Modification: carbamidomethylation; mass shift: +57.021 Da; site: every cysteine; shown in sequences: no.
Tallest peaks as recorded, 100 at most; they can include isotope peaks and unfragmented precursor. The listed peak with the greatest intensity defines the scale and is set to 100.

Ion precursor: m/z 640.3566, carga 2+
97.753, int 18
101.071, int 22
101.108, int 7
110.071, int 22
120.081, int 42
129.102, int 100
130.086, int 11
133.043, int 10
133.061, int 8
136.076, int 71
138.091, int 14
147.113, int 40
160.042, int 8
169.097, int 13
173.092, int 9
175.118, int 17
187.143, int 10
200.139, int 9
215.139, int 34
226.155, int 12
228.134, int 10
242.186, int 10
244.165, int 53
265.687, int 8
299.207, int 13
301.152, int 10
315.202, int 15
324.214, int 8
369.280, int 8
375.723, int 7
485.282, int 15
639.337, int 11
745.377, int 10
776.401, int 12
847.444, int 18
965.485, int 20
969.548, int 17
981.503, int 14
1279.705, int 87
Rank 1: KGIFAATFEAPK (confidence 90%)
Mods: none
Theoretical neutral mass: 1278.6972 Da
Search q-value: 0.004
Measured neutral mass: 1278.699 Da
Residues whose order the peaks leave open: K1-I3, F4-E9
What each peak is: 147.11 -> y1, 244.17 -> y2, 315.20 -> y3, 981.50 -> y9, 299.21 -> b3, 129.10 -> y1-H2O, 130.09 -> y1-NH3, 226.16 -> y2-H2O, 169.10 -> b2-NH3, 101.11 -> a1, 1279.71 -> p, 120.08 -> Imm-F

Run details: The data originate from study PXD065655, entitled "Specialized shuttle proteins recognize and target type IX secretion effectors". Sample organism: Flavobacterium johnsoniae. Sample conditions: strain: CJ1827 (streptomycin-resistant derivative of ATCC 17061); material: cell lysate; medium: Casitone Yeast Extract (CYE); extract: anti-GFP co-immunoprecipitation after DSSO cross-linking. The protease used was trypsin. Mass spectrometer: Q Exactive Plus. Fragments with a clear isotope pattern were recalculated as singly charged ions.